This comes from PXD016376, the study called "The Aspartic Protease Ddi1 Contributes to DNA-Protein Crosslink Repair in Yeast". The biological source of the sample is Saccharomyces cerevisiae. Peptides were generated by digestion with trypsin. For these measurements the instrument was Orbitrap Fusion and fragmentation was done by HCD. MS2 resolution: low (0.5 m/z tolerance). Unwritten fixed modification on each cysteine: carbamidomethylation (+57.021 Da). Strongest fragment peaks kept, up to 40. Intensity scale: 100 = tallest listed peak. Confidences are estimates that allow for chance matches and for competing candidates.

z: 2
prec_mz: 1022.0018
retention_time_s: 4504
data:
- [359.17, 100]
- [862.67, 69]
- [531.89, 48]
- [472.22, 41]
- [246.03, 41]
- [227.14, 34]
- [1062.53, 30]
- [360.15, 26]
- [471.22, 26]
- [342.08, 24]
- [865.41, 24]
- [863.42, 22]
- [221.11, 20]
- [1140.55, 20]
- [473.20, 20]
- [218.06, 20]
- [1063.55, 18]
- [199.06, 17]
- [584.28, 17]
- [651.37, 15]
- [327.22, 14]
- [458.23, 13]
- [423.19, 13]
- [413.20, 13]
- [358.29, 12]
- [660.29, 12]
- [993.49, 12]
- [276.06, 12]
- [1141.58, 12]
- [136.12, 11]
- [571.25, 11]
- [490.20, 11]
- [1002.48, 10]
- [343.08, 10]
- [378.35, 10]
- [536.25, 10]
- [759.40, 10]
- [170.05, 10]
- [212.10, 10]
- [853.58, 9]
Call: YGVPEDELFQTIDLFEK (confident)
Formula: C95H139N19O31 | Calculated monoisotopic mass: 2041.9884 Da | Precursor mass error: +0.3 ppm | Share of listed intensity explained: 26% | Bond coverage: 9 of 16 | Protein match: Transgelin (SCP1, Q08873) | Protein positions: 103-119 | Protein's organism: Saccharomyces cerevisiae
Interpreted peaks: 862.67 is y14^2+, 865.41 is y7, 221.11 is b2, 1140.55 is y9, 651.37 is y5, 423.19 is y3, 993.49 is y8, 276.06 is y2, 1141.58 is y9 iso1, 571.25 is y9^2+, 536.25 is y4, 853.58 is y14-18^2+